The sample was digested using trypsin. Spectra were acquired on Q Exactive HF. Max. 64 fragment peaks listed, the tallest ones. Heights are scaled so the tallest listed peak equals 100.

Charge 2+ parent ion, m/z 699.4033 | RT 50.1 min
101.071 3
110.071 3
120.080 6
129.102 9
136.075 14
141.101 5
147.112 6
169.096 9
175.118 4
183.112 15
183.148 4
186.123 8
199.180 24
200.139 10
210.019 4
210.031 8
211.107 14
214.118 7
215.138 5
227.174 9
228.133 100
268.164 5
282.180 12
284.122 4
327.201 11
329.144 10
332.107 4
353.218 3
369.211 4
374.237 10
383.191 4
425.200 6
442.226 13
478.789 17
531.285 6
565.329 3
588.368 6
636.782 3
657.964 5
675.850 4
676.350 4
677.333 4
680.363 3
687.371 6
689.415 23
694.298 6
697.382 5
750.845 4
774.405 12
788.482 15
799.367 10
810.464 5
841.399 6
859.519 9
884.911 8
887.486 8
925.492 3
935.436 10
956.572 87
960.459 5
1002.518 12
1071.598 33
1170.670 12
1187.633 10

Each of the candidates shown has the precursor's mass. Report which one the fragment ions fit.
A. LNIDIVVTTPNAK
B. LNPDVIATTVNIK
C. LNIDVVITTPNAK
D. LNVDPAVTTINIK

D
b and y ion matches: 3 for A, 6 for B, 3 for C and 13 for D.

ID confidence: firm
Matched peaks:
- y1, 147.11
- y3, 374.24
- y5, 588.37
- y6, 689.42
- y7, 788.48
- y8, 859.52
- y9, 956.57
- y9 2+, 478.79
- y10, 1071.60
- y11, 1170.67
- b2, 228.13
- b3, 327.20
- b4, 442.23
- y1-H2O, 129.10
- b2-NH3, 211.11
- b4-NH3, 425.20
- a2, 200.14
- internal PA-CO, 141.10
- internal PA, 169.10
- internal NV-CO, 186.12
- internal NV, 214.12
- internal TI, 215.14
- internal PAV, 268.16
- internal DPA, 284.12
- internal NVD, 329.14
- internal PAVT, 369.21
- internal VDPA, 383.19